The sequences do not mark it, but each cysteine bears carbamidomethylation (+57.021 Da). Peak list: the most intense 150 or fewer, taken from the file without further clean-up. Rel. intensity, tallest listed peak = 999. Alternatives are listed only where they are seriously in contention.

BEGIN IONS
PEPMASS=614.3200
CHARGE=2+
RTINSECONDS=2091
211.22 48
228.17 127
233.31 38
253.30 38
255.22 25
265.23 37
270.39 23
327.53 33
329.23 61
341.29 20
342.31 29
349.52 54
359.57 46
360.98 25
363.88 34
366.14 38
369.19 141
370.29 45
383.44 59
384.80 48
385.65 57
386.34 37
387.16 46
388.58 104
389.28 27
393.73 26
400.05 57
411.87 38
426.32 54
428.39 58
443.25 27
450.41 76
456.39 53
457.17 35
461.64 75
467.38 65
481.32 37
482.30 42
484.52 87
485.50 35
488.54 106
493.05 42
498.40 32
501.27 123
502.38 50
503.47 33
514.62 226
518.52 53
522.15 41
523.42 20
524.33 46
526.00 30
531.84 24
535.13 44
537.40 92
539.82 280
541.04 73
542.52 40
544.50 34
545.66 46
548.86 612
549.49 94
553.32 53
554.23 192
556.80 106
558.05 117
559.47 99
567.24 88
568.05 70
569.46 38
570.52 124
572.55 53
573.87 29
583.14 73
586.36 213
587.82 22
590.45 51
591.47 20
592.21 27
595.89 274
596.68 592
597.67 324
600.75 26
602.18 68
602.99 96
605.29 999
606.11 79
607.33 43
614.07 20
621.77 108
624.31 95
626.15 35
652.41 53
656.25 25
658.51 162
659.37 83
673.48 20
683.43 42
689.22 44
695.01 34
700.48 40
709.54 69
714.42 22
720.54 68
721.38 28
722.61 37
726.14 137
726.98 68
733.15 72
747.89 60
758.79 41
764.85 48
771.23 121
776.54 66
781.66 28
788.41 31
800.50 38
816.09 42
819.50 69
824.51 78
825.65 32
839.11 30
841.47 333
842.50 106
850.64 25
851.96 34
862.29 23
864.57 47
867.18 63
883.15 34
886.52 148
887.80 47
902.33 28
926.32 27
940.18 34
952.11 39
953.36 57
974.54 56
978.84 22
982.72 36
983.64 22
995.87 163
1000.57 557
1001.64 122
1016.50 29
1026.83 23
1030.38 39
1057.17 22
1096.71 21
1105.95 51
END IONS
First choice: NLNDIRDPGTL
Conf.: 99%
Could also be: nothing close
Modified residues: none; Calculated mass: 1226.6255 Da; Error: -0.1 ppm; Matched intensity: 31%; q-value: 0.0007; Order not fixed by the main ion series: N1-L2, D4-I5, R6-D7, P8-G9
Peaks accounted for: y2 +TL at 233.31, y6 at 658.51, y8 +DI at 886.52, y9 +N at 1000.57, b2 +NL at 228.17, b3 +N at 342.31, b5 +DI at 570.52, b7 +RD at 841.47, b10^2 +PGT at 548.86, y4-H2O at 369.19, b2-NH3 at 211.22, b5-NH3 at 553.32, p-H2O^2 at 605.29, y4-H2O iso1 at 370.29, y6 iso1 at 659.37, b7 iso1 at 842.50, y9 iso1 at 1001.64

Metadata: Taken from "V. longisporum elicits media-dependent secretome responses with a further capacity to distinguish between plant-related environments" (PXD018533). The sample derives from Verticillium longisporum. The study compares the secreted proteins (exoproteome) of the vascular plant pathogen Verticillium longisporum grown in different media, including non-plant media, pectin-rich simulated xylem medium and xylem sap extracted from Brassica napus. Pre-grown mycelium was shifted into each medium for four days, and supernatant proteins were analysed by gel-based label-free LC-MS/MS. Protease: trypsin. Tandem mass spectra were obtained on LTQ Orbitrap Velos by means of CID fragmentation. Low-resolution MS/MS; allow 0.5 m/z on fragment masses.